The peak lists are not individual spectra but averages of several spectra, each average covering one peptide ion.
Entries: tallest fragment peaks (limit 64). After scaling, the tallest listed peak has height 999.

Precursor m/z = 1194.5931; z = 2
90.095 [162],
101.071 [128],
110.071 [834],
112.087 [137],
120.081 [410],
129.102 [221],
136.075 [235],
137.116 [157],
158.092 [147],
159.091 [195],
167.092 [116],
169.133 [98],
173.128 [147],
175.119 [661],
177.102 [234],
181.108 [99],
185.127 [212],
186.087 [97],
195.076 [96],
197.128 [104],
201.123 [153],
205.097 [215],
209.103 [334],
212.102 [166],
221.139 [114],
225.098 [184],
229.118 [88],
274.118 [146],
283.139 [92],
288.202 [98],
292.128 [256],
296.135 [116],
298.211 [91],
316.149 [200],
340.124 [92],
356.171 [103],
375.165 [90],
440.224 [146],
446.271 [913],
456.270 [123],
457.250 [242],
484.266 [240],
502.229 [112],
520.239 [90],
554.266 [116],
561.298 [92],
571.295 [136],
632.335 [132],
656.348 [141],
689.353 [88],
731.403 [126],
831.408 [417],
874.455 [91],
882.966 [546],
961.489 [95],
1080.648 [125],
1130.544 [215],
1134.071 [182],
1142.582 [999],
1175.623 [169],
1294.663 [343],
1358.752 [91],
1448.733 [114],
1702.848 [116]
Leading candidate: KFAHSN[Deamidated]GQLNDTLTEVADGTLR
How sure: fairly high, 95%
Mods: deamidation on N6
Calculated monoisotopic mass: 2387.1717 Da
Share of listed intensity explained: 39%
Bonds covered: 12 of 21
Source protein: NADPH:quinone oxidoreductase MdaB (mdaB, P0AEY5)
Protein's organism: Escherichia coli
Ion assignments:
m/z 101.071: Imm-Q
m/z 110.071: Imm-H
m/z 112.087: Imm-R-NH3
m/z 120.081: Imm-F
m/z 158.092: y1-NH3
m/z 175.119: y1
m/z 288.202: y2
m/z 296.135: AHS internal
m/z 340.124: HSN[Deamidated] internal
m/z 356.171: FAH internal
m/z 446.271: y4
m/z 456.270: a4
m/z 484.266: b4
m/z 554.266: b5-NH3
m/z 561.298: y5
m/z 571.295: b5
m/z 632.335: y6
m/z 731.403: y7
m/z 961.489: y9
m/z 1130.544: y21²⁺
m/z 1175.623: y11
m/z 1702.848: y16

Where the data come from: The sample was prepared from Escherichia coli. The experiment used HCD for fragmentation.